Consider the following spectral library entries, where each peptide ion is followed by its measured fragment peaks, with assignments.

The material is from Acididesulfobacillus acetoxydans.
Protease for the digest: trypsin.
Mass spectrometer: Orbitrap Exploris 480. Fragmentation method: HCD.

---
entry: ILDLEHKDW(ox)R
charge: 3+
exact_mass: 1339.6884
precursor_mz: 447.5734
Mz: [101.072, 102.055, 110.072, 115.087, 129.067, 129.103, 130.066, 130.087, 136.077, 143.119, 147.114, 159.093, 166.062, 173.093, 175.120, 186.126, 199.108, 199.181, 201.125, 207.126, 221.105, 227.104, 229.120, 235.120, 235.647, 236.140, 240.136, 249.099, 267.111, 294.186, 301.148, 326.172, 359.185, 360.238, 367.175, 377.195, 379.194, 381.192, 386.229, 395.168, 419.241, 422.748, 435.766, 442.249, 454.249, 456.247, 465.581, 470.286, 471.271, 472.283, 488.296, 492.223, 492.308, 499.268, 500.259, 500.771, 504.823, 518.274, 538.284, 547.302, 557.772, 561.365, 564.334, 569.347, 570.341, 579.828, 583.003, 583.312, 585.326, 587.367, 589.875, 607.846, 614.309, 615.347, 619.836, 620.313, 629.266, 641.373, 648.331, 649.371, 653.365, 658.403, 669.354, 670.399, 675.394, 685.350, 697.871, 720.434, 733.384, 738.337, 739.356, 748.419, 757.377, 762.399, 813.401, 844.481, 851.429, 941.469, 943.551, 1169.662]
int: [986, 194, 641, 96, 284, 697, 477, 95, 664, 78, 113, 689, 109, 74, 517, 75, 141, 268, 178, 106, 159, 312, 95, 323, 105, 160, 95, 218, 276, 82, 115, 244, 123, 786, 86, 941, 160, 85, 143, 150, 94, 101, 165, 351, 105, 101, 76, 101, 438, 115, 1000, 112, 118, 83, 129, 86, 140, 168, 94, 80, 274, 210, 171, 87, 103, 74, 139, 117, 247, 417, 789, 89, 274, 163, 77, 159, 152, 108, 77, 110, 81, 554, 88, 76, 75, 94, 146, 85, 75, 167, 103, 151, 180, 76, 95, 280, 195, 123, 96, 200]
annotation: [null, "Imm-E", "Imm-H", null, null, null, null, null, null, null, null, "Imm-W", null, null, "y1", null, null, "a2", null, null, null, null, null, null, null, null, null, null, null, null, null, null, "y2-18", null, null, "y2", "y5^2", "int HKD", null, null, null, null, null, null, null, null, null, null, null, null, null, "y3", null, null, "y7^2", null, null, null, null, null, "y8^2", null, null, null, null, null, null, null, null, null, null, null, "y9^2", null, null, "y4", null, null, null, null, null, null, null, null, null, null, null, null, null, null, "y5-18", null, "y5", null, null, null, null, null, null, null]
How sure: 0.90

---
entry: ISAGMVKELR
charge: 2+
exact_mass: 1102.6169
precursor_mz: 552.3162
Mz: [101.072, 102.056, 104.053, 110.072, 120.081, 129.103, 130.087, 136.076, 143.119, 147.114, 157.134, 159.077, 171.114, 173.129, 175.120, 183.114, 183.151, 185.093, 185.130, 187.072, 187.145, 201.124, 214.157, 221.129, 223.159, 233.096, 242.152, 244.095, 249.161, 254.153, 272.163, 288.206, 329.185, 332.166, 357.179, 359.242, 388.906, 389.243, 389.573, 416.740, 417.245, 442.266, 451.746, 452.257, 473.759, 488.282, 495.775, 505.310, 520.285, 524.336, 525.332, 528.782, 529.282, 535.284, 537.788, 544.282, 545.344, 546.304, 546.635, 571.284, 574.843, 575.346, 582.858, 583.355, 583.858, 594.330, 601.369, 618.290, 644.405, 645.418, 650.874, 651.366, 672.408, 679.384, 690.403, 692.340, 722.412, 734.898, 735.397, 735.859, 736.373, 743.906, 763.410, 765.356, 772.417, 773.449, 775.450, 792.435, 832.474, 856.490, 859.471, 864.429, 902.476, 903.511, 920.490, 929.490, 930.480, 976.550, 990.550, 1057.556]
int: [43, 101, 47, 42, 122, 371, 53, 239, 109, 101, 291, 47, 157, 146, 216, 85, 50, 61, 146, 42, 45, 185, 95, 43, 63, 50, 50, 51, 88, 49, 40, 98, 56, 52, 51, 46, 39, 138, 130, 77, 78, 56, 58, 246, 145, 93, 433, 50, 42, 177, 78, 45, 48, 47, 208, 171, 139, 83, 77, 54, 39, 76, 40, 99, 169, 527, 163, 91, 137, 47, 89, 71, 161, 629, 40, 40, 47, 45, 59, 198, 71, 349, 75, 164, 1000, 394, 49, 58, 171, 127, 42, 180, 61, 205, 152, 81, 41, 42, 212, 41]
annotation: [null, "Imm-E", "Imm-M", null, null, null, null, null, null, null, null, null, null, "a2", "y1", "b2-18", null, null, null, null, null, "b2", null, null, null, null, null, null, null, "b3-18", "b3", "y2", "b4", null, null, null, null, null, null, "y7^2", "y3", null, null, "y8^2", null, null, "y9^2", null, null, null, null, null, null, null, null, null, "y4", null, null, null, null, null, null, null, null, null, null, null, "y5", null, null, null, null, null, null, null, null, null, null, null, null, null, null, null, null, null, "y6", null, "y7", null, null, null, null, "y8", null, null, null, null, "y9", null]
How sure: 0.99

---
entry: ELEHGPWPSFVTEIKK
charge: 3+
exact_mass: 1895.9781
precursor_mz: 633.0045
Mz: [101.072, 102.056, 110.072, 120.081, 129.103, 130.066, 130.087, 133.062, 136.077, 145.097, 147.114, 157.099, 159.093, 173.093, 173.130, 175.120, 185.092, 185.166, 201.125, 213.160, 215.141, 240.137, 242.189, 244.097, 244.131, 244.167, 275.210, 315.720, 343.164, 373.137, 388.296, 402.197, 411.204, 416.192, 416.301, 459.729, 517.347, 524.807, 548.252, 562.262, 566.265, 605.307, 618.386, 619.272, 624.326, 627.011, 630.434, 645.305, 647.332, 652.357, 693.367, 717.454, 719.873, 728.389, 735.324, 743.513, 746.874, 747.422, 760.416, 763.395, 766.728, 772.406, 774.399, 777.392, 790.949, 799.408, 800.428, 803.383, 805.427, 818.453, 821.396, 826.465, 826.965, 827.957, 830.549, 831.391, 832.383, 843.426, 849.390, 863.441, 864.526, 884.497, 899.461, 899.985, 907.986, 908.485, 920.504, 931.607, 951.555, 972.043, 972.536, 997.462, 1014.535, 1015.469, 1016.458, 1036.548, 1037.070, 1048.608, 1078.674, 1193.696]
int: [107, 153, 159, 600, 1000, 134, 115, 109, 221, 294, 225, 77, 113, 254, 82, 98, 93, 889, 90, 312, 117, 86, 80, 279, 128, 300, 107, 84, 80, 118, 83, 297, 178, 124, 96, 130, 521, 285, 125, 253, 134, 260, 505, 92, 82, 128, 748, 79, 86, 83, 181, 373, 102, 145, 80, 164, 93, 80, 104, 107, 198, 442, 77, 176, 220, 84, 85, 118, 324, 104, 260, 279, 412, 356, 410, 278, 139, 103, 512, 187, 342, 98, 96, 84, 298, 397, 241, 230, 447, 103, 139, 93, 77, 186, 84, 123, 104, 321, 164, 123]
annotation: [null, "a1", "Imm-H", "Imm-F", "y1-18", null, "y1-17", null, null, null, "y1", null, "Imm-W", null, null, null, null, null, null, null, "a2", null, null, null, null, null, "y2", null, null, null, "y3", null, null, "b7-18^2", null, null, null, "y9^2", "b5-18", null, "b5", null, "y5", null, null, null, null, "b6-18", null, null, null, "y6", null, null, null, null, null, null, null, null, null, null, null, null, null, null, null, null, null, null, "a7", null, null, null, null, "b7-18", null, null, "b7", null, "y7", null, null, null, null, null, null, null, "y8", null, null, null, null, "b9-18", null, null, null, "y9", null, null]
How sure: 0.99